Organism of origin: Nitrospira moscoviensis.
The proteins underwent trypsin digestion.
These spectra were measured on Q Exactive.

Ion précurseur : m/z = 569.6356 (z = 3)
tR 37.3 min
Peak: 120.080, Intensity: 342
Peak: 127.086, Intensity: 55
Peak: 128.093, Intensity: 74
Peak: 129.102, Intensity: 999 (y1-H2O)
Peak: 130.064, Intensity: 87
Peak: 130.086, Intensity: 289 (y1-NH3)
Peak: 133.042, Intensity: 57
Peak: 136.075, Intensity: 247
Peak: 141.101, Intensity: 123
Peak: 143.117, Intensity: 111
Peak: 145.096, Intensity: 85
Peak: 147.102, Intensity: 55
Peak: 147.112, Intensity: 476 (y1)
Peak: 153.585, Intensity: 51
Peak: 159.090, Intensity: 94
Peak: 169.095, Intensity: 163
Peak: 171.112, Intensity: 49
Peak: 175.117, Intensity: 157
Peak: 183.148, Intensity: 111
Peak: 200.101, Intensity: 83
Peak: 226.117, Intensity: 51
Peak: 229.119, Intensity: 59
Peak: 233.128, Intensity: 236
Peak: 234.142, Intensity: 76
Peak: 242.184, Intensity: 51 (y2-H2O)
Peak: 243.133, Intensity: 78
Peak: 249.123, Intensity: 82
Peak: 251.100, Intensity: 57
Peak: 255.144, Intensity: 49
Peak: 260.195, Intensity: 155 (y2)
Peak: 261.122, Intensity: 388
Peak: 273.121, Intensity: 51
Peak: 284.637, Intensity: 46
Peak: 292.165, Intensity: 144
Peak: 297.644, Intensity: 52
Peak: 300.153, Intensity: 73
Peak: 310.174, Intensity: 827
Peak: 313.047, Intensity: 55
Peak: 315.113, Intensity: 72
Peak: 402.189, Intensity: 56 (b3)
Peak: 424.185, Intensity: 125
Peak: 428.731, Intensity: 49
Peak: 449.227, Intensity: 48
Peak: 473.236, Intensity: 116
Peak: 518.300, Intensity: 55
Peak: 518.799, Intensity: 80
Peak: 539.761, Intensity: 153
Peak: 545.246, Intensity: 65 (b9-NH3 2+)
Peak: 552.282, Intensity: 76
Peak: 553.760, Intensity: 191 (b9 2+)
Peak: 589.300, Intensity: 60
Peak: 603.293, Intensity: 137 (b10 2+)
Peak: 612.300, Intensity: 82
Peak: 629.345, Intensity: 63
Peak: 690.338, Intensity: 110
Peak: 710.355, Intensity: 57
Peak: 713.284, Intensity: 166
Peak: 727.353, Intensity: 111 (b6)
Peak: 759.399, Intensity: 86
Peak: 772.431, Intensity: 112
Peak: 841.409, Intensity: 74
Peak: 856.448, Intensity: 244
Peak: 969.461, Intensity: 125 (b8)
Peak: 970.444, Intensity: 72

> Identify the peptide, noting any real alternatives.
MNRPIDNQHVLEIK 99%